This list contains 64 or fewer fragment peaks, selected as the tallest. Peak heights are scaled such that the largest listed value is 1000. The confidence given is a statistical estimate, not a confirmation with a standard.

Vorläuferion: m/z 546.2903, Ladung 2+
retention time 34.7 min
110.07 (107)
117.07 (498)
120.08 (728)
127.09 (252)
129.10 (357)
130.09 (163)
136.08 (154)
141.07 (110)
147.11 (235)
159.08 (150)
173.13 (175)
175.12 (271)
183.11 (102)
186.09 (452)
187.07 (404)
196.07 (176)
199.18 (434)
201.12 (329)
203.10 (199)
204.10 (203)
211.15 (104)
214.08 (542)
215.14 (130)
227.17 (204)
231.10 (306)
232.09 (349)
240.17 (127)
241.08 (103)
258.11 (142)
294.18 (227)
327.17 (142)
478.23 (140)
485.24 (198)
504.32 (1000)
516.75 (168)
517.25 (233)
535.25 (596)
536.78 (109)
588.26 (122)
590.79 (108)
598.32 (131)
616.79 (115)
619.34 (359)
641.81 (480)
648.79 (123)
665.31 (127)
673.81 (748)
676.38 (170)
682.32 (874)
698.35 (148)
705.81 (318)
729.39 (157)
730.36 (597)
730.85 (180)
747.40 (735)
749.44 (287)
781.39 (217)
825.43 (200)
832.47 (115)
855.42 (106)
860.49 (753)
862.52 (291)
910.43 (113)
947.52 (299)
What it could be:
1) (cam)-SSIQDPLFK (very likely)
Modifications: carbamidomethylation on the N-terminus
Elemental formula: C49H78N12O16
Theoretical neutral mass: 1090.5659 Da
Matched intensity: 38%
Bond coverage: 7 of 8
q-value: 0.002
Order taken from the database: P6-L7
Fragment annotation: y4 at 504.32 | y7 at 860.49 | y6 at 747.40 | immonium F at 120.08 | b2-H2O at 214.08 | a1 at 117.07 | y5 at 619.34 | y1-H2O at 129.10 | b2 at 232.09 | y8 at 947.52 | y1 at 147.11 | y2 at 294.18 | a2 at 204.10 | y1-NH3 at 130.09 | y6-H2O at 729.39 | b3-H2O at 327.17 | b5 at 588.26

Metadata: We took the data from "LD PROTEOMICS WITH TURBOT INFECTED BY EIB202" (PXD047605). The sample was obtained from Scophthalmus maximus. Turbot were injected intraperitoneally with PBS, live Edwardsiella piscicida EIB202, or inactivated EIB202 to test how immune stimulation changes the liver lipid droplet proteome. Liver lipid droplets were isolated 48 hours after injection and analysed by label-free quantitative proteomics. Conditions of this sample: material: liver lipid droplets; time: 48 hours post-injection; treatment: PBS injection (control). Proteolysis: trypsin. Instrument used: Q Exactive HF. Fragmentation used: HCD.